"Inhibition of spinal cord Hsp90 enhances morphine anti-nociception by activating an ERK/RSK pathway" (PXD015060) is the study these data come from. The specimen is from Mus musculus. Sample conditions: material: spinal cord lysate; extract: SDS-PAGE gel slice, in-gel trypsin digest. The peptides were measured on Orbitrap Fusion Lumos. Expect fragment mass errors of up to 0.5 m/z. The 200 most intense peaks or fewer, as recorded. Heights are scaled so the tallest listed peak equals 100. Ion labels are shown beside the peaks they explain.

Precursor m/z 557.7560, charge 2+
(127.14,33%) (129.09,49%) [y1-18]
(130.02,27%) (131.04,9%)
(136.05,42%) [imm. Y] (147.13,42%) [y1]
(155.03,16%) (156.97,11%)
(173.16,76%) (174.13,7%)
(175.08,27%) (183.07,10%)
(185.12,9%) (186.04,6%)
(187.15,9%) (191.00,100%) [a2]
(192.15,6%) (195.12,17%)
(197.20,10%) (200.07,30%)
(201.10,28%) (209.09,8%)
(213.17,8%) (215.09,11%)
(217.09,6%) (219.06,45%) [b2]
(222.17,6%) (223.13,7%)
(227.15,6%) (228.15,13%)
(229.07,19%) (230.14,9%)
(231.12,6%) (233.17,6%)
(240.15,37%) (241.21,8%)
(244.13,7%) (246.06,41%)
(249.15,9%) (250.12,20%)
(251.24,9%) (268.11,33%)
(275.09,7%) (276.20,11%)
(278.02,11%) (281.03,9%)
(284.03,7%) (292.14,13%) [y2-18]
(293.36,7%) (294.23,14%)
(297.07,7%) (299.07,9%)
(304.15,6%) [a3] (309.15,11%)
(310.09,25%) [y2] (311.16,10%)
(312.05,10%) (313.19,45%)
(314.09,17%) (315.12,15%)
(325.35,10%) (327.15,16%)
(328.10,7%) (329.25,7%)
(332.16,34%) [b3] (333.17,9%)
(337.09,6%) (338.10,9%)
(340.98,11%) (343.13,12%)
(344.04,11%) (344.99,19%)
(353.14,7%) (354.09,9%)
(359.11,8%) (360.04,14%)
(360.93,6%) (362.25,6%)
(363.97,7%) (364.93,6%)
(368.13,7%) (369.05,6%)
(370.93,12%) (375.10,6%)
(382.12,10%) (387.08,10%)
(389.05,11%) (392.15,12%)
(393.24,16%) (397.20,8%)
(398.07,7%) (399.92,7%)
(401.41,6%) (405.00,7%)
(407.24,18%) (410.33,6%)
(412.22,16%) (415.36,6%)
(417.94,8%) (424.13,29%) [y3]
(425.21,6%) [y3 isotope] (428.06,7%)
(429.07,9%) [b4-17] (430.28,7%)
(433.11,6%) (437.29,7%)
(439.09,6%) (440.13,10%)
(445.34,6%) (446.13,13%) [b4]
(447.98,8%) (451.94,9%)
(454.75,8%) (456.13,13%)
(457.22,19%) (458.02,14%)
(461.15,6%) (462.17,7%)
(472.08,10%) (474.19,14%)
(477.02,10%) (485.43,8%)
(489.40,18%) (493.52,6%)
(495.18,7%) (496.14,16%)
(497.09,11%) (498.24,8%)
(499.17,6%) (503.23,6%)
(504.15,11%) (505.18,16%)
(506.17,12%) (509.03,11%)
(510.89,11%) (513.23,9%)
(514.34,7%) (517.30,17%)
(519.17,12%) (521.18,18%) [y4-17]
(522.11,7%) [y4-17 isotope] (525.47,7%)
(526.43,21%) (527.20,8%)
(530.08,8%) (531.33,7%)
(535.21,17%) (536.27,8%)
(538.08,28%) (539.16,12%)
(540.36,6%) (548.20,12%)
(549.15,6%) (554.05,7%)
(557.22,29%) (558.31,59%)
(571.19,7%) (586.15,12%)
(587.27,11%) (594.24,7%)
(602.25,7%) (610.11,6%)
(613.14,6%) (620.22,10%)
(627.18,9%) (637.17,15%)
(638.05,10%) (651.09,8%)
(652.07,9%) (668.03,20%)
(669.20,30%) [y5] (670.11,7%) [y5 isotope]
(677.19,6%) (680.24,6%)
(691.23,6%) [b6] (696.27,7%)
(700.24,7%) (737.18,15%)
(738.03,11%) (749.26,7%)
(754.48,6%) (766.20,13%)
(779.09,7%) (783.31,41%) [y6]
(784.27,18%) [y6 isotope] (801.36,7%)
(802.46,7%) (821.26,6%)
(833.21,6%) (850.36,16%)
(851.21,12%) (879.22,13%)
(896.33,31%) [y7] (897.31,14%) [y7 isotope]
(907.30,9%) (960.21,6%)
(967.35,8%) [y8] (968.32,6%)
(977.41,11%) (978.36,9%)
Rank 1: M[Oxidation]ALNMNNYK
P(correct): 0.99
Mods: oxidation on M1; Chemical formula: C46H75N13O15S2; Theoretical neutral mass: 1113.4947 Da; Precursor error: +2.5 ppm; Share of listed intensity explained: 22%; From protein: LIM zinc-binding domain-containing Nebulette (Nebl, Q9DC07); Location: 37-45; Taxon: Mus musculus; Order taken from the database: M5-N6